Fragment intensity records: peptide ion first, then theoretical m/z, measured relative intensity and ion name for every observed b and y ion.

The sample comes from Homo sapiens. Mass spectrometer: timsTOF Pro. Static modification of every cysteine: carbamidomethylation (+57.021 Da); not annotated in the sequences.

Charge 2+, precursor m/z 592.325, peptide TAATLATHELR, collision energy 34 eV
244.129 33 b3
288.203 22 y2
345.177 34 b4
417.246 46 y3
529.298 36 b6
554.305 70 y4
655.352 100 y5
726.389 85 y6
839.473 54 y7
940.521 42 y8
1011.558 46 y9

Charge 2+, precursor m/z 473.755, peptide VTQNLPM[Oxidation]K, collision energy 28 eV
329.182 46 b3
391.201 100 y3
504.285 37 y4
618.328 60 y5
746.387 34 y6
847.434 97 y7

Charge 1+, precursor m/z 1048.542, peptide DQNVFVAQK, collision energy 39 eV
346.208 100 y3
457.204 54 b4
604.273 81 b5
703.341 58 b6
774.378 80 b7
902.437 91 b8
933.515 22 y8